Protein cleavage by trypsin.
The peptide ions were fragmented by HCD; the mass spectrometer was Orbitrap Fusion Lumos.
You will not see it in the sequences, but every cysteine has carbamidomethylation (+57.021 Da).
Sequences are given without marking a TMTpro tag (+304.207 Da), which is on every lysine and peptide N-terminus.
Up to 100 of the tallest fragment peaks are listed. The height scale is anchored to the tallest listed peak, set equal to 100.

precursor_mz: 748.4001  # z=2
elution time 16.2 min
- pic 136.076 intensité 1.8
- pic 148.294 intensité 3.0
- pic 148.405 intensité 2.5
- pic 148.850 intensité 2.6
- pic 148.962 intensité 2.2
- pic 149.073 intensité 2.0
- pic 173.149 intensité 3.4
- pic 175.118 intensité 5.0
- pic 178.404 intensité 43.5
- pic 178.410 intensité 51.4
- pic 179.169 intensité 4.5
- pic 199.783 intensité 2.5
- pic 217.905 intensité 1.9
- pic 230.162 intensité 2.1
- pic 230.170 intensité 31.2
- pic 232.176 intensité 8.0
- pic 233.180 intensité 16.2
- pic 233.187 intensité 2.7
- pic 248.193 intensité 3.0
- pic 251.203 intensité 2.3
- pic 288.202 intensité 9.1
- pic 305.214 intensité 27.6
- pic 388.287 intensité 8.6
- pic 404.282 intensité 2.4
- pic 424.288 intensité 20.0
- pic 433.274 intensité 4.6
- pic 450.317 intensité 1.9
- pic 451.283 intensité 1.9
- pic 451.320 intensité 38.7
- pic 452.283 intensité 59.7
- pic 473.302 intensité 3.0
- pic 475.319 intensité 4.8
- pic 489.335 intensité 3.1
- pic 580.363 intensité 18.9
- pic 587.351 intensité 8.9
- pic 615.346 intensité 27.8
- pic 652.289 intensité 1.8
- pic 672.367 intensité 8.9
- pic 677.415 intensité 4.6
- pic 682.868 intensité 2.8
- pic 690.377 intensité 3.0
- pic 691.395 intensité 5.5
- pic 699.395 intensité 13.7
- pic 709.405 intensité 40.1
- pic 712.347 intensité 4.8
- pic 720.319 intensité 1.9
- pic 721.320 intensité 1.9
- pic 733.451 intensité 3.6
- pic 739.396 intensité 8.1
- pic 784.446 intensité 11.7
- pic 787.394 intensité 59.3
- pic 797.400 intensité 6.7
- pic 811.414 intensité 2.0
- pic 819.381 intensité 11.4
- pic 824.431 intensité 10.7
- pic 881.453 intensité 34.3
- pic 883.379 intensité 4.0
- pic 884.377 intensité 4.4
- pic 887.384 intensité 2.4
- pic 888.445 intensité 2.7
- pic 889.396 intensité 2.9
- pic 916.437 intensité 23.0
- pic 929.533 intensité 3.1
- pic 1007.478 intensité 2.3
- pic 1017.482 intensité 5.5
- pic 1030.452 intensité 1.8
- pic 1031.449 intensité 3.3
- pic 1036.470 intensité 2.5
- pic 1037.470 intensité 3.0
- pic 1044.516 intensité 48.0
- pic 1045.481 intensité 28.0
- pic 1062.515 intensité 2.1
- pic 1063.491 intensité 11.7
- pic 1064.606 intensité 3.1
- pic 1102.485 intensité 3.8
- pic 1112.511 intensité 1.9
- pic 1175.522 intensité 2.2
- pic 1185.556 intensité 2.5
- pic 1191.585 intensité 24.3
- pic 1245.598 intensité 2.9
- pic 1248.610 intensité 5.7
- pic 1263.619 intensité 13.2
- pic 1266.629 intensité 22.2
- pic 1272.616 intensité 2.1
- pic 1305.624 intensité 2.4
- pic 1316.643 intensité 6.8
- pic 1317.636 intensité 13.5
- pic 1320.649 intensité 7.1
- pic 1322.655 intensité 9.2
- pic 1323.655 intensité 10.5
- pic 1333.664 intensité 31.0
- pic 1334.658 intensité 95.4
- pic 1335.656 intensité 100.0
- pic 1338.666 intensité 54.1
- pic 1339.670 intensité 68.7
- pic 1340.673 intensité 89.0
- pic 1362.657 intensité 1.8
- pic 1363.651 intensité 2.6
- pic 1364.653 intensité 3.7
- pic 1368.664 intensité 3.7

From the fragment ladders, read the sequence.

The precursor's neutral mass is 1494.786 Da, given m/z 748.4001 and charge 2+.

y series, read from the C-terminus, starting from water plus a proton (19.018):
y1 451.320: +432.302 = K(+304.21)
y2 580.363: +129.043 = E
y3 709.405: +129.042 = E
y4 824.431: +115.026 = D
y5 881.453: +57.022 = G
y6 1044.516: +163.063 = Y
What remains between the final y ion and the whole peptide (MH+)? 451.28 = F with the terminal +304.21

The b ions, taken from the N-terminus, build up from a proton (1.007):
b1 452.283: +451.276 = F with the terminal +304.21
b2 615.346: +163.063 = Y
b3 672.367: +57.021 = G
b4 787.394: +115.027 = D
b5 916.437: +129.043 = E
b6 1045.481: +129.044 = E
Last b ion to MH+ minus water: 432.30 = K(+304.21)

Peptide: FYGDEEK | calculated mass: 1494.785 Da.

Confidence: 99%
Labelled peaks: 452.283: b1, 787.394: b4, 1044.516: y6, 709.405: y3, 451.320: y1, 881.453: y5, 1045.481: b6, 615.346: b2, 305.214: tag ion, 916.437: b5, 424.288: a1, 580.363: y2, 824.431: y4, 587.351: a2, 672.367: b3, 739.396: precursor-H2O++, 691.395: y3-H2O, 1017.482: a6, 888.445: a5, 136.076: Y immonium